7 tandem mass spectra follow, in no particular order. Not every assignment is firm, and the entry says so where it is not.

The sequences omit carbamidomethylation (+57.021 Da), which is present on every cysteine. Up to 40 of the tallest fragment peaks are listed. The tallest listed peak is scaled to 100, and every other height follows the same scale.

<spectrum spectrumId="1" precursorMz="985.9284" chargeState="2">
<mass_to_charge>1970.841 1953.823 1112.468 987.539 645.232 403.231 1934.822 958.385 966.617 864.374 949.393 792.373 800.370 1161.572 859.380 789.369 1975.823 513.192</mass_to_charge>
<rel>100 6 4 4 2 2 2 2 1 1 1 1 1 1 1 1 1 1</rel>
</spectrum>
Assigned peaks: 403.231 is y3 +LDR, 789.369 is y6 +QEE, 949.393 is y7 +C, 1112.468 is y8 +Y, 864.374 is y13 2+, 859.380 is b7, 513.192 is b5-H2O, 1970.841 is p
Matches:
  NEEASNK(+86.04)YCQEELDR 40%
  another sequence or form 60%
Observed mass: 1969.842 Da

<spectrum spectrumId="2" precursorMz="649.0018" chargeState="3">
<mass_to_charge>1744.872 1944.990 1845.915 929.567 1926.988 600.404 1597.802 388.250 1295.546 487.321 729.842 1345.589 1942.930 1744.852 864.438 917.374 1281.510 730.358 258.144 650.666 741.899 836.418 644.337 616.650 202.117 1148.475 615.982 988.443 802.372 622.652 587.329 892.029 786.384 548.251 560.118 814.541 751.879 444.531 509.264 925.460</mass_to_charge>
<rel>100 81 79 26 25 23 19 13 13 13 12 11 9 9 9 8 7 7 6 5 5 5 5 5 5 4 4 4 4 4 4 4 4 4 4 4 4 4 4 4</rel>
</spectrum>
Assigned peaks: 388.250 is y3 +IQK, 487.321 is y4 +V, 600.404 is y5 +I, 814.541 is y6 +K(+86.04), 929.567 is y7 +D, 741.899 is y12 2+, 1597.802 is y13 +D, 1744.872 is y14 +F, 1845.915 is y15 +T, 615.982 is y15 3+, 917.374 is b8, 1345.589 is b11 +VDK(+86.04), 729.842 is b12 2+ +I, 258.144 is y2-NH3, 864.438 is y14-NH3 2+, 1944.990 is p
Matches:
  VTFDDHDSVDK(+86.04)IVIQK 90%
Modified residues: hydroxyisobutyrylation on K11; Observed mass: 1943.984 Da; Order not shown by the fragments: D5-S8, I14-K16

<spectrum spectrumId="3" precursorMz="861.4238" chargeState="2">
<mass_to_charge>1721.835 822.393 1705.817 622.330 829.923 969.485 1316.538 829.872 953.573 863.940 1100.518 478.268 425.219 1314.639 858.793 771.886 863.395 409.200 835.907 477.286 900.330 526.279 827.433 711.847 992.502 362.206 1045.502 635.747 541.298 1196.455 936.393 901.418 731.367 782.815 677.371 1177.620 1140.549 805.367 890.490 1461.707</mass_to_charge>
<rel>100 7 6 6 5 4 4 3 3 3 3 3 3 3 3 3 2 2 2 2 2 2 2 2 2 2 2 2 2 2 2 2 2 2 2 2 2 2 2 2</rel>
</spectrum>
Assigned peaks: 478.268 is y4, 822.393 is y7 +SQE, 969.485 is y8 +F, 1100.518 is y9 +M, 1314.639 is y10 +K(+86.04), 1461.707 is y11 +F, 731.367 is y11 2+, 622.330 is b4, 805.367 is y7-NH3, 1721.835 is p
Matches:
  M(+15.99)IFK(+86.04)MFSQETVMK 40%
  another sequence or form 60%
Observed mass: 1720.833 Da

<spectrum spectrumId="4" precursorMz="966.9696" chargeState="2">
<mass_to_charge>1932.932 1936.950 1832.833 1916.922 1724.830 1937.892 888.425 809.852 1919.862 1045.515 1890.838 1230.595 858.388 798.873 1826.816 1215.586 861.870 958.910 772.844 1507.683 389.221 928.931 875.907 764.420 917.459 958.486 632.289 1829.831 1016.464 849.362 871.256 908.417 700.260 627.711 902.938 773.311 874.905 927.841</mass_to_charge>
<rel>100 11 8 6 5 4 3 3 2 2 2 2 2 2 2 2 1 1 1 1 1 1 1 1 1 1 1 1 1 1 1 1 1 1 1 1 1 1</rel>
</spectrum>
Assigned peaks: 389.221 is y3 +VDR, 632.289 is y5 +DQ, 888.425 is y7 +QQ, 1016.464 is y8 +Q, 1230.595 is y9 +K(+86.04), 874.905 is y13 2+, 917.459 is b7, 1045.515 is b8 +Q, 809.852 is y12-NH3 2+, 1932.932 is p
Matches:
  ALIEM(+15.99)EK(+86.04)QQQDQVDR 40%
  another sequence or form 60%
Observed mass: 1931.925 Da

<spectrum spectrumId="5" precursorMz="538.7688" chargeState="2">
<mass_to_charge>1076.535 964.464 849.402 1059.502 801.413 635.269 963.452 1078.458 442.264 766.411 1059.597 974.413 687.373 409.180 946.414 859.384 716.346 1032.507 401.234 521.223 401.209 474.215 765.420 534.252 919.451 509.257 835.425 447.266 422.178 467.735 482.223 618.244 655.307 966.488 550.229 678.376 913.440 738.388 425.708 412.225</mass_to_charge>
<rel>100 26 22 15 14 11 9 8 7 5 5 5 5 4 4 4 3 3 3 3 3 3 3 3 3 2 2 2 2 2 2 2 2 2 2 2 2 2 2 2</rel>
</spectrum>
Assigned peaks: 521.223 is y3 +CWR, 635.269 is y4 +N, 849.402 is y5 +K(+86.04), 963.452 is y6 +N, 482.223 is y6 2+, 442.264 is b3 +INK(+86.04), 716.346 is b5 +NC, 618.244 is y4-NH3, 946.414 is y6-NH3
Matches:
  INK(+86.04)NCWR 90%
Modified residues: hydroxyisobutyrylation on K3; Observed mass: 1075.523 Da; Order not shown by the fragments: W6-R7

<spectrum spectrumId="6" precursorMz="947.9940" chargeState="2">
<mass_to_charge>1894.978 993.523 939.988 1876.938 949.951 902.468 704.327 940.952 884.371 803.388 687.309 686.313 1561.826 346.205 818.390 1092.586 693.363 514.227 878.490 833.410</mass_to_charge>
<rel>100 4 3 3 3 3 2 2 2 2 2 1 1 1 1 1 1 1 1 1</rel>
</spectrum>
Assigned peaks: 878.490 is y7, 993.523 is y8 +D, 1092.586 is y9 +V, 704.327 is b7, 803.388 is b8 +V, 902.468 is b9 +V, 818.390 is b15 2+, 514.227 is b5-H2O, 686.313 is b7-H2O, 1894.978 is p
Matches:
  PDFTATAVVDGAFK(+86.04)EIK 40%
  another sequence or form 60%
Observed mass: 1893.973 Da

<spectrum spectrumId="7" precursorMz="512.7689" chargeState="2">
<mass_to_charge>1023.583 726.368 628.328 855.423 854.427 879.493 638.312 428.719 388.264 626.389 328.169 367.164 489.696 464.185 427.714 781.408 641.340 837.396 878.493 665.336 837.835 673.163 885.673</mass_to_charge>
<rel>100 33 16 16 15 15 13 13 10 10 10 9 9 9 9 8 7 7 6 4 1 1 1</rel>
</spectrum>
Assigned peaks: 726.368 is y5, 854.427 is y6 +Q, 427.714 is y6 2+, 628.328 is b5, 837.396 is y6-NH3
Matches:
  GLQK(+86.04)DYSK 35%
  another sequence or form 65%
Observed mass: 1023.523 Da

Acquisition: Derived from Mus musculus. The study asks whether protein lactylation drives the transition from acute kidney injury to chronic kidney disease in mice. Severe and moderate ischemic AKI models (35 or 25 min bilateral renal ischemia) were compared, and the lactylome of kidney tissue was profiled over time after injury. For digestion, trypsin was used. The instrument used was timsTOF Pro. Fragments with a clear isotope pattern were recalculated as singly charged ions.